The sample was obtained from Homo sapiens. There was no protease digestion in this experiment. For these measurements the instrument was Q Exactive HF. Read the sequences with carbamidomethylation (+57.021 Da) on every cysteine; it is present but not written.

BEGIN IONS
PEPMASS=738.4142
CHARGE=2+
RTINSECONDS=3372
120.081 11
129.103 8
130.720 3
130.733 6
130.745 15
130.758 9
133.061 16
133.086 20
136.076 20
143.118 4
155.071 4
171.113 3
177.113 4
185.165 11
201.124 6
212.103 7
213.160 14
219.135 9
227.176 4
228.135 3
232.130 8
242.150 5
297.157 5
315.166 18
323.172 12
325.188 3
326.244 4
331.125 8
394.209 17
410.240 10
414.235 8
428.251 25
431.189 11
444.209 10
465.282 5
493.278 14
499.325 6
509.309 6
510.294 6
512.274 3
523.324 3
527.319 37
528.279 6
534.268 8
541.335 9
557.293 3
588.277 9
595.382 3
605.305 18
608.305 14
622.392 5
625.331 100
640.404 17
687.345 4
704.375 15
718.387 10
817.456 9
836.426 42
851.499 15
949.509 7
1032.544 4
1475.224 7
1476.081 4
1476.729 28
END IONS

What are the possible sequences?
IVSQVLPNPPQAVN (prob. 99%)

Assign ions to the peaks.
133.061 is y1, 143.118 is internal-AV-28, 171.113 is internal-AV, 185.165 is a2, 212.103 is internal-PN, 213.160 is b2, 228.135 is internal-QV, 232.130 is y2, 297.157 is internal-PQA, 315.166 is internal-VSQ, 323.172 is internal-PPQ, 325.188 is internal-LPN, 394.209 is internal-PPQA, 410.240 is b4-18, 414.235 is internal-VSQV, 428.251 is b4, 493.278 is internal-PPQAV, 499.325 is a5, 509.309 is b5-18, 510.294 is b5-17, 527.319 is b5, 528.279 is y5, 534.268 is internal-PNPPQ, 605.305 is internal-PNPPQA, 608.305 is y6-17, 622.392 is b6-18, 625.331 is y6, 640.404 is b6, 836.426 is y8, 851.499 is b8, 949.509 is y9

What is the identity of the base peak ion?
m/z 625.331: y6, the last 6 residues (PPQAVN), charge 1+.